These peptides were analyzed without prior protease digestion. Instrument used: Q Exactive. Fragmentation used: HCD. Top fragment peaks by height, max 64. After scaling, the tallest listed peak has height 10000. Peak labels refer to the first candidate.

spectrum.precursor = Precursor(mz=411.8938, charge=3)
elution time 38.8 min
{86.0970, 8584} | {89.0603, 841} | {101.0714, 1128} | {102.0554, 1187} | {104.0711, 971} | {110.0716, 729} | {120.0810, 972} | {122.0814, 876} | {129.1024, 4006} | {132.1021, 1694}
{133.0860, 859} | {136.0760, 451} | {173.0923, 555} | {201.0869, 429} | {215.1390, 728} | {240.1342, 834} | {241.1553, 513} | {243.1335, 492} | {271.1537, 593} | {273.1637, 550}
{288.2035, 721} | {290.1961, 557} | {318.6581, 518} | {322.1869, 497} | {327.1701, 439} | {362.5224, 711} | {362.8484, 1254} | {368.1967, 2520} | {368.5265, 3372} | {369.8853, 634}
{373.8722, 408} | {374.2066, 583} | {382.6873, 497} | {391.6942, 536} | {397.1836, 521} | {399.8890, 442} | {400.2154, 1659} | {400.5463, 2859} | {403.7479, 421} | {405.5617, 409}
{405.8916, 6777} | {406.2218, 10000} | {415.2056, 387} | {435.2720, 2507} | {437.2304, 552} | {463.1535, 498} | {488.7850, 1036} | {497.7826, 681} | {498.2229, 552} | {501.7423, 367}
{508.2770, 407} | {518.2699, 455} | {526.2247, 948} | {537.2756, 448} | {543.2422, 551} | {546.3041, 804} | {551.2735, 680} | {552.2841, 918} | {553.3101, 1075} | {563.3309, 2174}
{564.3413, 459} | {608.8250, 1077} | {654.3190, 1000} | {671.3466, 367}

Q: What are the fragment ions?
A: 86.10 imm(L/I), 101.07 a1, 102.06 imm(E), 120.08 imm(F), 132.10 y1, 288.20 y2, 327.17 b5-H2O(2+), 391.69 b6-NH3(2+), 397.18 b3-NH3, 405.89 prec-H2O(3+), 406.22 prec-NH3(3+), 435.27 y3, 488.79 y7(2+), 526.22 b4-NH3, 546.30 y4-NH3, 553.31 y8(2+), 563.33 y4, 654.32 b5-NH3, 671.35 b5

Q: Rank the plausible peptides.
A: QEREKQFRL
Match probability: 98%
Alternatives: none in contention

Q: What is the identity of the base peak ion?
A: The peak at m/z 406.2218 is prec-NH3(3+): the whole peptide after loss of ammonia.

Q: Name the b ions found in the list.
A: b5.

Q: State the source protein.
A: Rho guanine nucleotide exchange factor 18 (ARHGEF18, Q6ZSZ5), residues 1021 to 1029.